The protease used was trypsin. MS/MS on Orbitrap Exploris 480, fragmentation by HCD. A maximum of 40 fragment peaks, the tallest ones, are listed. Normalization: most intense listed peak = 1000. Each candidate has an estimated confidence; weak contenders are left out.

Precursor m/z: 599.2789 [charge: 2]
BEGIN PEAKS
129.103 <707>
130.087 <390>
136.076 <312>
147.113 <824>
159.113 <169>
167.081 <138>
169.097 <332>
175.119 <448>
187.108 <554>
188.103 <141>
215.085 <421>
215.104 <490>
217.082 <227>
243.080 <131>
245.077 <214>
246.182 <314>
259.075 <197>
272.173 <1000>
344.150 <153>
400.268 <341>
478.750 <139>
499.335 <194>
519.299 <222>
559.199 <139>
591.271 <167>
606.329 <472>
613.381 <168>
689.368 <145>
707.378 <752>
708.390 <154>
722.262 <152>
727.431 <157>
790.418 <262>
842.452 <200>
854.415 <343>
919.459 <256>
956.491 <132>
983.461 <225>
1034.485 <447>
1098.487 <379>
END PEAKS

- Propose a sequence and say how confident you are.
  VDEM[Oxidation]TSC[Carbamidomethyl]IVK
Probability correct: 99%
Competing matches: nothing close

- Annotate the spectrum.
  y1-18 at 129.103 | y1-17 at 130.087 | y1 at 147.113 | a2 at 187.108 | b2 at 215.104 | internal DE-28 at 217.082 | internal DE at 245.077 | y2 at 246.182 | b3 at 344.150 | y4 at 519.299 | y5 at 606.329 | y6-18 at 689.368 | y6 at 707.378 | y7-64 at 790.418 | y7 at 854.415 | y8-64 at 919.459 | y8 at 983.461 | y9-64 at 1034.485 | y9 at 1098.487